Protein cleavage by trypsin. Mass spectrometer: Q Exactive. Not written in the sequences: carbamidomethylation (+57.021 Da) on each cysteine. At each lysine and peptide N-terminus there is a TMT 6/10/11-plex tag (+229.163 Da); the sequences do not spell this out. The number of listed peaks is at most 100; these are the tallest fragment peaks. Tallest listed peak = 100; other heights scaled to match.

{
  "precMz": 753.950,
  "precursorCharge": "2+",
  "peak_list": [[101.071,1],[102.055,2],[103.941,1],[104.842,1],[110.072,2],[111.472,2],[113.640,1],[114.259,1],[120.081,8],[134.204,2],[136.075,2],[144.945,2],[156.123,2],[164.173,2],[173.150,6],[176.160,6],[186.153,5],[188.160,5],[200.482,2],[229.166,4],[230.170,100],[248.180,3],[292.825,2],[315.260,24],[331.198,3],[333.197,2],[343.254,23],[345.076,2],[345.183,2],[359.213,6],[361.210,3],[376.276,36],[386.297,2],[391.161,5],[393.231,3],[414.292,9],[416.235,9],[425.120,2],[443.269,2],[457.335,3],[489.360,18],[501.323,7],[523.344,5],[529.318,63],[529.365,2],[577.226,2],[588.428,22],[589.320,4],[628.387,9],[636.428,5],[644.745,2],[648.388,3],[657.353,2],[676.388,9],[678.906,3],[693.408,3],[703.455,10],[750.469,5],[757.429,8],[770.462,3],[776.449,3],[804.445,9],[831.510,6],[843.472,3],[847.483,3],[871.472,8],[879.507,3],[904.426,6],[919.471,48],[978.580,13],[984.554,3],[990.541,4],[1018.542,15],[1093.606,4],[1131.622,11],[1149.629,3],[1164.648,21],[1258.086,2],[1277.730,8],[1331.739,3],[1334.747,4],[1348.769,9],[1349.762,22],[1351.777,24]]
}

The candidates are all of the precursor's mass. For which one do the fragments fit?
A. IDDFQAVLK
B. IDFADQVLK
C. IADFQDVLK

(C)

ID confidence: very strong
Fragment matches: {"y1": 376.276, "y2": 489.360, "y3": 588.428, "y4": 703.455, "y5": 831.510, "y6": 978.580, "y7": 1093.606, "y8": 1164.648, "b1": 343.254, "b2": 414.292, "b3": 529.318, "b4": 676.388, "b5": 804.445, "b6": 919.471, "b7": 1018.542, "b8": 1131.622, "a1": 315.260, "a2": 386.297, "a3": 501.323, "a4": 648.388, "a5": 776.449, "a7": 990.541, "internal-DFQ": 391.161, "imm Q": 101.071, "imm F": 120.081, "tag ion": 230.170}